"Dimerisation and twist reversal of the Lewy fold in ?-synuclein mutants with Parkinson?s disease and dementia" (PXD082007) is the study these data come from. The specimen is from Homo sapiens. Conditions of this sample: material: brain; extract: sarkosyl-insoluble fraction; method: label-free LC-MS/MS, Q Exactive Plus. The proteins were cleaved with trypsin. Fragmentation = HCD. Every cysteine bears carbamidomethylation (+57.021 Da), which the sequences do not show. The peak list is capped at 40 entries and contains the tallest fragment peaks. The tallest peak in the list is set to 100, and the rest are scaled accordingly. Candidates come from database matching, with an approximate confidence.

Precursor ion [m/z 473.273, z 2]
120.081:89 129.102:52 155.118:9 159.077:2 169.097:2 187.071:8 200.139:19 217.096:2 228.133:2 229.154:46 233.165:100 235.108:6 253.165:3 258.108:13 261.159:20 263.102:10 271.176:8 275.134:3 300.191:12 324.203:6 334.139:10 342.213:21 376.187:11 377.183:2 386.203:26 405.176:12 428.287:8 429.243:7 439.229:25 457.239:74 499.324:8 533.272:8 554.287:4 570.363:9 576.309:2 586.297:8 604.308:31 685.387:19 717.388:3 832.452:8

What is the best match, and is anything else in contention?
IFDAAKAPI, very high

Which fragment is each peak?
mz,ion
229.154,y2
300.191,y3
428.287,y4
499.324,y5
570.363,y6
685.387,y7
832.452,y8
261.159,b2
376.187,b3
717.388,b7
233.165,a2
159.077,DA-CO internal
169.097,AP internal
187.071,DA internal
200.139,AK internal
235.108,FD-CO internal
258.108,DAA internal
263.102,FD internal
271.176,AAK internal
334.139,FDA internal
342.213,AAKA internal
386.203,DAAK internal
405.176,FDAA internal
120.081,imm F

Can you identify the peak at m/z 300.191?
m/z 300.191 is assigned as y3, that is, the last 3 residues (API), charge 1+.

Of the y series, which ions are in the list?
y2, y3, y4, y5, y6, y7 and y8.

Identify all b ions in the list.
b2, b3 and b7.